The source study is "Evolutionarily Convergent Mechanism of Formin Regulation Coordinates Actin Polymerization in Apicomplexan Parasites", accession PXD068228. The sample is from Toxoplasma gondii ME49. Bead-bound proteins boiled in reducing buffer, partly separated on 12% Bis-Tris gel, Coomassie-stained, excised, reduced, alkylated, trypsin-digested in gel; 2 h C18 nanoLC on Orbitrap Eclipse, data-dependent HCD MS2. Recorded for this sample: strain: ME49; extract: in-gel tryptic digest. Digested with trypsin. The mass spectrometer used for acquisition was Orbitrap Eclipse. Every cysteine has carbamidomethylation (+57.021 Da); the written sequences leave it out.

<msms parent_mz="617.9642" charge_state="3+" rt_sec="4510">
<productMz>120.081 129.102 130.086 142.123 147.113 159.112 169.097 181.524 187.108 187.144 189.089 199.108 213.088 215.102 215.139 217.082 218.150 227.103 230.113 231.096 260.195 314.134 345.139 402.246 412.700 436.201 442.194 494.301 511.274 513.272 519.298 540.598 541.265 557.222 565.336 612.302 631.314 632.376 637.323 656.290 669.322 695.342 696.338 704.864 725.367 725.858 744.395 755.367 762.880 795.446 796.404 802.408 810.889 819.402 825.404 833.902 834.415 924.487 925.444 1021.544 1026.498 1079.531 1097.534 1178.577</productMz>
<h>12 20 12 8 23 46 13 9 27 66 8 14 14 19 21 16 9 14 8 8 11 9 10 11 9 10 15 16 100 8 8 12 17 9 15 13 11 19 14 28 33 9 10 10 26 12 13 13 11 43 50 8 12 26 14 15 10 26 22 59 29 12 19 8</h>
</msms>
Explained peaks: {"imm(F)": 120.081, "y1-H2O": 129.102, "y1-NH3": 130.086, "y1": 147.113, "a2": 187.108, "b2": 215.102, "internal TGA": 230.113, "y2": 260.195, "internal PDT": 314.134, "internal DTGA": 345.139, "internal PDTGA": 442.194, "y4": 494.301, "internal PDTGAV": 541.265, "y5": 565.336, "b7": 656.290, "y6": 725.367, "b8": 755.367, "y7": 796.404, "y16-NH3 2+": 810.889, "y16 2+": 819.402, "y8": 925.444, "y9": 1026.498, "y10-H2O": 1079.531, "y10": 1097.534, "y11-H2O": 1178.577}
Assignment: VDPDTGAVATEACASFLK
Estimated confidence: very strong
Bonds covered: 11 of 17
From protein: Uncharacterized protein (TGME49_206480, A0A125YZ97)
Location: 183-200
Measured neutral mass: 1850.871 Da
Order not shown by the fragments: V1-D2, P3-A7, S15-F16